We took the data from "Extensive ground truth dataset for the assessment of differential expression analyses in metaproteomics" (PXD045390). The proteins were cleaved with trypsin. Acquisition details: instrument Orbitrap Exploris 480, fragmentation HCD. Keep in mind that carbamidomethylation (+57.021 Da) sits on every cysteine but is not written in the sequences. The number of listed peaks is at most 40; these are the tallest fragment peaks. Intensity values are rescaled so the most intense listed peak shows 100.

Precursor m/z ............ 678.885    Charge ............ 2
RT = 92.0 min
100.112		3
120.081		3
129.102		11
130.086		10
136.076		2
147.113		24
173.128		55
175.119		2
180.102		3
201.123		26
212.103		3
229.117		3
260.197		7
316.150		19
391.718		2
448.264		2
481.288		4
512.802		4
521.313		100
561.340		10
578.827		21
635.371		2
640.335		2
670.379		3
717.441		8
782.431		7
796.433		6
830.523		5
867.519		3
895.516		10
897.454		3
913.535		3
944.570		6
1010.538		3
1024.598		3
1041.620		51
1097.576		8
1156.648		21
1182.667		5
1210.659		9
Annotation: 147.113 = y1; 260.197 = y2; 561.340 = y5; 717.441 = y6; 830.523 = y7; 944.570 = y8; 1041.620 = y9; 521.313 = y9^2; 1156.648 = y10; 578.827 = y10^2; 635.371 = y11^2; 201.123 = b2; 316.150 = b3; 640.335 = b6; 796.433 = b7; 1097.576 = b10; 1210.659 = b11; 129.102 = y1-18; 130.086 = y1-17; 1024.598 = y9-17; 512.802 = y9-17^2; 173.128 = a2; 1182.667 = a11; 212.103 = PN internal; 229.117 = LD internal; 481.288 = PNIR internal; 120.081 = imm. F
Proposed peptide: SLDPNIRPGFIK [very high]
Modifications: none
Formula: C62H101N17O17
Theoretical neutral mass: 1355.7561 Da
Explained intensity: 90%
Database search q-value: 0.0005
Peptide ends: one end was not made by the enzyme